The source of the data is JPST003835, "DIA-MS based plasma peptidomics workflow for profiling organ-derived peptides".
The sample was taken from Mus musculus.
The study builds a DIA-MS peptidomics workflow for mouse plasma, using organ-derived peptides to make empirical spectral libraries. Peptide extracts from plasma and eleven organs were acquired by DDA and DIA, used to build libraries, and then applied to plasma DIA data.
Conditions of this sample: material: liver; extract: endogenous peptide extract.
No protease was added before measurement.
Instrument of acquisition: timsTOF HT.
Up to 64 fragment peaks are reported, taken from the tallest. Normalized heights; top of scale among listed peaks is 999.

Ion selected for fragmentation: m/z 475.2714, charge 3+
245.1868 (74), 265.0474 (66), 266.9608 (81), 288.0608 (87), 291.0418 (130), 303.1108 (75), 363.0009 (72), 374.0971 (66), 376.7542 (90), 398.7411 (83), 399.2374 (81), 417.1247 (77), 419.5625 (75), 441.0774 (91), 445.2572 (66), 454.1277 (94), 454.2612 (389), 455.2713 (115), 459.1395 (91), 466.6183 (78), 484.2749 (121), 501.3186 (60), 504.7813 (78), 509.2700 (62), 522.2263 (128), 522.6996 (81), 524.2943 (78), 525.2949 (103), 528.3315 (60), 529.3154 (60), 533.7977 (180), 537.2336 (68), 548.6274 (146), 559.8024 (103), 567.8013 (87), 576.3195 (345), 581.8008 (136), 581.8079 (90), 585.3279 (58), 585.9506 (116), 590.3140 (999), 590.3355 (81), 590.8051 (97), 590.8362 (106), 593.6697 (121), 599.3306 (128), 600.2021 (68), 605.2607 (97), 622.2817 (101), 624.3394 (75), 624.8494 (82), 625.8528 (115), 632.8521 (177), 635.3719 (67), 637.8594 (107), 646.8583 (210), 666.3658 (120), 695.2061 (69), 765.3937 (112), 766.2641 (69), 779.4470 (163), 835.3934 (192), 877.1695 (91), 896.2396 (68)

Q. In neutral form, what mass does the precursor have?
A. It comes to 1422.792 Da, via (m/z − 1.00728) × 3.

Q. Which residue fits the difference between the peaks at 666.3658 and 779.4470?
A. Taking the difference yields 113.0812, in agreement with leucine or isoleucine (L/I), residue mass 113.0841.

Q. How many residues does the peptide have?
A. 13 residues in total.

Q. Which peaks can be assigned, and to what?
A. y2 at 245.1868 | b8-H2O^2 at 445.2572 | b8^2 at 454.2612 | b9^2 at 504.7813 | b10-H2O^2 at 524.2943 | b5 at 529.3154 | b11-NH3^2 at 581.8008 | b11^2 at 590.3140 | y12-NH3^2 at 625.8528 | b12-H2O^2 at 637.8594 | b12^2 at 646.8583 | b6 at 666.3658 | b7 at 779.4470

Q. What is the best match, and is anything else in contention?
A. RASTLHLQTGNLL
Chance of being right: 99%
Other contenders: none

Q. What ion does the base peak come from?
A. The peak at m/z 590.3140 comes from b11^2, that is, the first 11 residues (RASTLHLQTGN), charge 2+.

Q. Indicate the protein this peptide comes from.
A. Glutamate--cysteine ligase regulatory subunit (Gclm, O09172), residues 14 to 26.